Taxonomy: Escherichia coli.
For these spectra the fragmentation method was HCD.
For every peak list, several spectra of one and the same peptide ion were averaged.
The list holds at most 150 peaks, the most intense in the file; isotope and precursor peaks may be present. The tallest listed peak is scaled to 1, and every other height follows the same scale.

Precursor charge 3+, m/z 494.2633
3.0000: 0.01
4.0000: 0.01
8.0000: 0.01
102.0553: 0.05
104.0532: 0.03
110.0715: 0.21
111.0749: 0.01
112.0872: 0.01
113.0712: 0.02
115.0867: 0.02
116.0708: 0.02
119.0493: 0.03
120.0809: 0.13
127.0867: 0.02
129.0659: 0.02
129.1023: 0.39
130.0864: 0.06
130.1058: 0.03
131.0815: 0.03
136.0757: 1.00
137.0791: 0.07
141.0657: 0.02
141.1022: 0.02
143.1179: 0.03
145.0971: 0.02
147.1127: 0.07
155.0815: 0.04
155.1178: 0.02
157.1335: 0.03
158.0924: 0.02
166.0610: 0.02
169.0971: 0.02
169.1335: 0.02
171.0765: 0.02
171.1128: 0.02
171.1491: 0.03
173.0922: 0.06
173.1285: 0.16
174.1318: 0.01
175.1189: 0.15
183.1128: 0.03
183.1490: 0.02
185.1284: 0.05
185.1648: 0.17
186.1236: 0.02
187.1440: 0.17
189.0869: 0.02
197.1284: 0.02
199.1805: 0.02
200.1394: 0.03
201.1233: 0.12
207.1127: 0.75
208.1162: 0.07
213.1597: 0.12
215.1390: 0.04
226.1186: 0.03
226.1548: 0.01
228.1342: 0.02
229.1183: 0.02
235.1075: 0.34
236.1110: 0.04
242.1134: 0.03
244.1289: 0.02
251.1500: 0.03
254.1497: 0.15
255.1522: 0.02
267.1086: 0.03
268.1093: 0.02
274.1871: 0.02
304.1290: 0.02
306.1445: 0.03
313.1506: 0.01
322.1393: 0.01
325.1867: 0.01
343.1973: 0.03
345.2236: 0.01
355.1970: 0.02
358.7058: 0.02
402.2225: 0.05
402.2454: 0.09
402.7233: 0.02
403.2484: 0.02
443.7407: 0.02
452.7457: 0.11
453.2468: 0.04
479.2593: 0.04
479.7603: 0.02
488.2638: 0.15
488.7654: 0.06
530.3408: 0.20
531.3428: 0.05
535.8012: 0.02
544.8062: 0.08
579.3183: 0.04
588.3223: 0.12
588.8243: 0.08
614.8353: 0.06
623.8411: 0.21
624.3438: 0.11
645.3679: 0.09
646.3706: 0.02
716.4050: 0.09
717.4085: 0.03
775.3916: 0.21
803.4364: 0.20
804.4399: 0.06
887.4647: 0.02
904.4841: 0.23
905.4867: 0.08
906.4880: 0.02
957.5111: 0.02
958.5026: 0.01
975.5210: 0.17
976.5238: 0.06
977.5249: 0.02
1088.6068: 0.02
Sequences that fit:
1. AYASLATSADKGAVR	near certain
Mods: none
Formula: C63H105N19O22
Monoisotopic mass: 1479.7682 Da
Matched intensity: 71%
Bond coverage: 13 of 14
Source protein: Dihydroxy-acid dehydratase (ilvD, P05791)
Protein positions: 595-609
Assignments:
112.0872  immonium R-NH3
129.0659  int. GA
136.0757  immonium Y
137.0791  immonium Y 13C
143.1179  int. AV-CO
145.0971  int. AT-CO
155.0815  int. AT-H2O
157.1335  int. LA-CO
158.0924  y(1)-NH3
171.0765  int. TS-H2O
171.1128  int. AV
173.0922  int. AT
173.1285  int. SL-CO
174.1318  int. SL-CO 13C
175.1189  y(1)
183.1128  int. SL-H2O
185.1284  int. LA
186.1236  int. KG
189.0869  int. TS
201.1233  int. SL
207.1127  a(2)
208.1162  a(2) 13C
228.1342  int. GAV
235.1075  b(2)
236.1110  b(2) 13C
244.1289  int. DK
274.1871  y(2)
304.1290  int. YAS-H2O
306.1445  b(3)
322.1393  int. YAS
343.1973  int. ASLA
345.2236  y(3)
358.7058  y(7) 2+
402.2225  y(8) 2+
402.2454  y(4)
402.7233  y(8) 2+ 13C
403.2484  y(4) 13C
443.7407  y(9)-H2O 2+
452.7457  y(9) 2+
453.2468  y(9) 2+ 13C
479.2593  y(10)-H2O 2+
479.7603  y(10)-H2O 2+ 13C
488.2638  y(10) 2+
488.7654  y(10) 2+ 13C
530.3408  y(5)
531.3428  y(5) 13C
535.8012  y(11)-H2O 2+
544.8062  y(11) 2+
579.3183  y(12)-H2O 2+
588.3223  y(12) 2+
588.8243  y(12) 2+ 13C
614.8353  y(13)-H2O 2+
623.8411  y(13) 2+
624.3438  y(13) 2+ 13C
645.3679  y(6)
646.3706  y(6) 13C
716.4050  y(7)
717.4085  y(7) 13C
803.4364  y(8)
804.4399  y(8) 13C
887.4647  y(9)-NH3
904.4841  y(9)
905.4867  y(9) 13C
906.4880  y(9) 13C2
957.5111  y(10)-H2O
958.5026  y(10)-NH3
975.5210  y(10)
976.5238  y(10) 13C
977.5249  y(10) 13C2
1088.6068  y(11)